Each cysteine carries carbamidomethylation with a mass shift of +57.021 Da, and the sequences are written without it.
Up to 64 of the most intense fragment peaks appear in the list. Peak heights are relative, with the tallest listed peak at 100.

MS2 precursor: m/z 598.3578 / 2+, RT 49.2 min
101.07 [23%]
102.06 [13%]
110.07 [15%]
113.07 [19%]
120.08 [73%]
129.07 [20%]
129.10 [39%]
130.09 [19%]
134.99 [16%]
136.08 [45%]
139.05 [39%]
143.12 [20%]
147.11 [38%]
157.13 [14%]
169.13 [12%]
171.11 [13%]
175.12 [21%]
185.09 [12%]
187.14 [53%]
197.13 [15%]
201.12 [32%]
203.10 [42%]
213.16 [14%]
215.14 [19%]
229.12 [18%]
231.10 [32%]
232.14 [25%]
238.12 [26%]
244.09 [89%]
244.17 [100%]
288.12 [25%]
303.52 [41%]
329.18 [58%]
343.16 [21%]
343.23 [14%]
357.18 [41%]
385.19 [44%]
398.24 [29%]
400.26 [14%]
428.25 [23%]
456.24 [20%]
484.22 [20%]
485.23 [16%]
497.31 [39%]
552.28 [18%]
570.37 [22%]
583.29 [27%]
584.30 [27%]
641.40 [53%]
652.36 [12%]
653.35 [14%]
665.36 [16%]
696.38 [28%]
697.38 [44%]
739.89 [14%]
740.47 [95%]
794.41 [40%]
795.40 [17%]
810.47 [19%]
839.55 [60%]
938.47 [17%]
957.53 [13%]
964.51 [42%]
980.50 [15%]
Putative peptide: GADIVVAAVGVPK
Posterior probability: 99%
Could also be: none in contention
Modifications: none | Calculated mass: 1194.6972 Da | Explained intensity: 37% | Bonds covered: 11 of 12 | Residues the ladder does not order: G1-A2
Ions assigned:
244.17  y2
740.47  y8
244.09  b3
329.18  a4
641.40  y7
697.38  b8
357.18  b4
129.10  y1-18
147.11  y1
428.25  a5
101.07  a2
570.37  y6
456.24  b5
129.07  b2
130.09  y1-17
400.26  y4
343.23  y3

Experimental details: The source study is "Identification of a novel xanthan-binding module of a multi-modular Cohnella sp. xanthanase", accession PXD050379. The sample under study is from Cohnella sp. The sample: strain: 56 VKM B-36720; genome: JAZDQE000000000; material: culture supernatant (secretome); extract: in-gel tryptic digest. Peptides were generated by digestion with trypsin. The measurements used Q Exactive HF as the mass spectrometer and HCD for fragmentation.